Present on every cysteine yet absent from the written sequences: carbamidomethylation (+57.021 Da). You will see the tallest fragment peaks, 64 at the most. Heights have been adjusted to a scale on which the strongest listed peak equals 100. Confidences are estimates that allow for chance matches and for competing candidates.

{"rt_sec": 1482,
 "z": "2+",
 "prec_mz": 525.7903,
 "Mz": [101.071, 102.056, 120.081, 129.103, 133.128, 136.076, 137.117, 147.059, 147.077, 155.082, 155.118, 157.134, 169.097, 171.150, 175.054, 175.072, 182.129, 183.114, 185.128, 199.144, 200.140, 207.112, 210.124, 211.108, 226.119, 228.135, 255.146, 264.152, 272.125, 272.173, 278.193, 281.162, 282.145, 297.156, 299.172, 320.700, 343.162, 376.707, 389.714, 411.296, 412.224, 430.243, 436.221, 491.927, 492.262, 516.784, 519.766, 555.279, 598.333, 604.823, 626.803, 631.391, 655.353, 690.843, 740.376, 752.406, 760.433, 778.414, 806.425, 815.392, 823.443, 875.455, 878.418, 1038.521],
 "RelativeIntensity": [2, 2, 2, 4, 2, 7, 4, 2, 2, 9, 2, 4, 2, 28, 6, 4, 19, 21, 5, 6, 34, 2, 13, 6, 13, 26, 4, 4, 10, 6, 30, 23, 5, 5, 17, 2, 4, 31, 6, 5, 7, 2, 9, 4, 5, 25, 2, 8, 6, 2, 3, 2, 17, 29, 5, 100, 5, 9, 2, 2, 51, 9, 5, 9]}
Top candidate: QVAPGAPSAPR (99%)
Calculated mass: 1049.5618 Da
Mass error: +4.0 ppm
Matched intensity: 60%
Neutral mass: 1049.566 Da
Order taken from the database: Q1-V2, S8-A9, P10-R11
Peak assignments: 101.071 a1, 155.082 internal PG, 169.097 internal AP, 200.140 a2, 210.124 b2-H2O, 211.108 b2-NH3, 226.119 internal APG, 228.135 b2, 255.146 y2-NH3, 264.152 y5^2+, 272.173 y2, 281.162 b3-H2O, 282.145 b3-NH3, 297.156 internal APGA, 299.172 b3, 376.707 y8^2+, 412.224 y9^2+, 430.243 y4, 436.221 b5-NH3, 516.784 precursor-H2O^2+, 598.333 y6, 655.353 y7, 752.406 y8, 806.425 y9-NH3, 823.443 y9

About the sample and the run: The sample was obtained from Homo sapiens. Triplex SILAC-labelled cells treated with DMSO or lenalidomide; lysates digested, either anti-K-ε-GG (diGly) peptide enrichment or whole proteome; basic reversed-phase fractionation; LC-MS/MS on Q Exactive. Conditions of this sample: extract: whole proteome; method: triplex SILAC (light/medium/heavy), basic reversed-phase fractionation, Q Exactive; silac mix: light DMSO, medium lenalidomide 1 uM, heavy lenalidomide 10 uM; fraction: 12. Enzyme used for proteolysis: trypsin. Peptides were fragmented with HCD.